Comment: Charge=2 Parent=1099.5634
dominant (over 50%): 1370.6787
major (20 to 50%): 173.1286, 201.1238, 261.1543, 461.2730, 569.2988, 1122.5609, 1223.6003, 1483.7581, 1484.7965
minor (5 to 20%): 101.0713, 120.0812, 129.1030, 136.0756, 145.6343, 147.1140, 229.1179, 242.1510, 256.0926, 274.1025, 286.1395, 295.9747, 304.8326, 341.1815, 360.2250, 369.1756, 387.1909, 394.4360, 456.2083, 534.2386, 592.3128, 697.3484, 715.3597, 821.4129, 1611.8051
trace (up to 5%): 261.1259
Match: TVEGSLQIFTGMIQTMTVNK, 0.99
Mods: none | Molecular formula: C95H160N24O31S2 | Calculated monoisotopic mass: 2197.1123 Da | Error: -0.0 ppm | Explained intensity: 87% | Protein's organism: Bacillus subtilis
Fragment matches:
101.0713  imm. Q
120.0812  imm. F
129.1030  y1-18
147.1140  y1
173.1286  a2
201.1238  b2
229.1179  int VE
242.1510  int LQ
256.0926  int EGS-18
261.1543  y2
274.1025  int EGS
286.1395  int VEG
360.2250  y3
369.1756  b4-18
387.1909  b4
456.2083  b5-18
461.2730  y4
569.2988  b6-18
592.3128  y5
697.3484  b7-18
715.3597  b7
821.4129  y7
1122.5609  y10
1223.6003  y11
1370.6787  y12
1483.7581  y13
1611.8051  y14

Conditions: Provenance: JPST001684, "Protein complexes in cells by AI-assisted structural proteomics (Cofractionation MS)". Taxon: Bacillus subtilis subsp. subtilis str. 168. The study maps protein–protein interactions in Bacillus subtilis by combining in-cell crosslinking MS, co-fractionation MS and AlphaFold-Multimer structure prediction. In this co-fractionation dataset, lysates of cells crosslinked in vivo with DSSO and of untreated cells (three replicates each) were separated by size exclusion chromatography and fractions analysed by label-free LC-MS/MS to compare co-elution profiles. Sample conditions: strain: 168. The digestion used trypsin. Acquired on Q Exactive.